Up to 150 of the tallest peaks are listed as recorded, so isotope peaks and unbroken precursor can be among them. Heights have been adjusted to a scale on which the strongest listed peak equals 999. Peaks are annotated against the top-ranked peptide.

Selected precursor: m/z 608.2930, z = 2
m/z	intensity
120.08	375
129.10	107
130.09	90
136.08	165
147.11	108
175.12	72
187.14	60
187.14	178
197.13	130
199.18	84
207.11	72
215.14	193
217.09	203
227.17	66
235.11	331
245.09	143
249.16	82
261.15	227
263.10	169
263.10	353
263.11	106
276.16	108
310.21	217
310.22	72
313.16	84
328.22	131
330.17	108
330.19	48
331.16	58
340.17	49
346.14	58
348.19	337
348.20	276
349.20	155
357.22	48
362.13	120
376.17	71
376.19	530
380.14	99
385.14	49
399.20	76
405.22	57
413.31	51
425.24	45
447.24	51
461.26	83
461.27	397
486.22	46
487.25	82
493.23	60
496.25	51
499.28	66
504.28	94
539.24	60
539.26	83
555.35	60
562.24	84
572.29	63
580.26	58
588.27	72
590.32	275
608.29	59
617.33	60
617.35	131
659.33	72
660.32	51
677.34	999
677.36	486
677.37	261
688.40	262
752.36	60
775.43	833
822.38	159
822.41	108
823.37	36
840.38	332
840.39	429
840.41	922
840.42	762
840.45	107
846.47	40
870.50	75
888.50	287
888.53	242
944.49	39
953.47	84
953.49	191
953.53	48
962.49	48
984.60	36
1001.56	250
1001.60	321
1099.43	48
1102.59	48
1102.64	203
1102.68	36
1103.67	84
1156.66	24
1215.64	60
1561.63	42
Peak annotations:
immonium F: 120.08
y1-18: 129.10
immonium Y: 136.08
y1: 147.11
a2: 235.11
b2-18: 245.09
y2: 261.15
b2: 263.10
y6-18(2+): 330.17
y3-17: 331.16
y3: 348.19
a3: 348.20
int YSE-18: 362.13
b3: 376.19
int YSE: 380.14
y4: 461.27
int LYSE: 493.23
b4: 539.26
y5-18: 572.29
y5: 590.32
y6-18: 659.33
y6-17: 660.32
y6: 677.36
y7-18: 822.41
y7-17: 823.37
y7: 840.41
y8: 953.49
Sequences that fit:
- [Formyl]-SFLYSELSNK, probability 60%
- S[Formyl]FLYSELSNK, probability 30%
Too few site-determining ions to place the modification firmly.
Measured neutral mass: 1214.571 Da

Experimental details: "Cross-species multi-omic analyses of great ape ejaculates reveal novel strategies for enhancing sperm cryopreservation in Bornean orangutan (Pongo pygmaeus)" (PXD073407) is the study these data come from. Species listed for the study: Pan troglodytes and Pongo pygmaeus. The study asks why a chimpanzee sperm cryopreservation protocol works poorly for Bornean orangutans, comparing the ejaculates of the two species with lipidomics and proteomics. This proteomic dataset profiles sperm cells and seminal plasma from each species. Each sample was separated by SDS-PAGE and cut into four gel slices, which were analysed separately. The sample was digested using trypsin. Recorded on Orbitrap Fusion.